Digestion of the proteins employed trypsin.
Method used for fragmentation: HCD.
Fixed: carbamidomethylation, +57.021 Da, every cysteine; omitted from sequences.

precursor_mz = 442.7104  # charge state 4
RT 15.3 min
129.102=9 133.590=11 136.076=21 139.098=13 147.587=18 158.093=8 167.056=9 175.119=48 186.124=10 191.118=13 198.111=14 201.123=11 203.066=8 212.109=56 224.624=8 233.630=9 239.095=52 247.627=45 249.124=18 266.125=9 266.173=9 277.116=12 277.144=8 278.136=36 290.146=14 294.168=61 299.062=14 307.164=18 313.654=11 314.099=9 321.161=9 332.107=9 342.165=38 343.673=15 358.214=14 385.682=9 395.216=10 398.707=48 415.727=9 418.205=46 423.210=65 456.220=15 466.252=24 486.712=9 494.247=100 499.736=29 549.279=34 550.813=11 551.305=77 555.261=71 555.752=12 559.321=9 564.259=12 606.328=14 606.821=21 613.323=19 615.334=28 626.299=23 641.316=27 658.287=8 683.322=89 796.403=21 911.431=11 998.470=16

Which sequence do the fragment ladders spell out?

Precursor neutral mass is 1766.812 Da (m/z 442.7104, charge state 4+).

y series, reading in from the C-terminus, initial value water plus a proton (19.018):
y1 175.119: +156.101 = R
y2 290.146: +115.027 = D
y3 418.205: +128.059 = Q
y4 555.261: +137.056 = H
y5 626.299: +71.038 = A
y6 683.322: +57.023 = G
y7 796.403: +113.081 = L/I
y8 911.431: +115.028 = D
y9 998.470: +87.039 = S
From the end of the y ladder to the whole peptide (MH+): 769.35 = an open gap

b ladder, read from the N-terminal end, beginning with a proton (1.007):
b2 294.168: +293.161 = a gap (could be H + R, in either order)
b3 423.210: +129.042 = E
b4 494.247: +71.037 = A
b5 641.316: +147.069 = F

Across the two ladders, b 641.316 to the complement of y 998.470: 129.04 = E

That gives [293.161]EAFESDLGAHQDR; these steps do not settle the rest. L is written for L/I.

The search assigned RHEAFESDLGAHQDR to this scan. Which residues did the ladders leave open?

293.161 Da is RH, whose residues add up to 293.160.
Calculated mass 1766.808 Da; observed 1766.812 Da.

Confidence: 0.99
Peak identities:
mz,ion
175.12,y1
290.15,y2
418.21,y3
555.26,y4
278.14,y4++
626.30,y5
313.65,y5++
683.32,y6
342.17,y6++
796.40,y7
398.71,y7++
911.43,y8
456.22,y8++
998.47,y9
499.74,y9++
564.26,y10++
294.17,b2
147.59,b2++
423.21,b3
212.11,b3++
494.25,b4
247.63,b4++
641.32,b5
321.16,b5++
385.68,b6++
486.71,b8++
158.09,y1-NH3
277.14,b2-NH3
266.17,a2
395.22,a3
466.25,a4
613.32,a5
203.07,internal-SD
249.12,internal-FE-CO
266.13,internal-HQ
277.12,internal-FE
314.10,internal-ESD-H2O
332.11,internal-ESD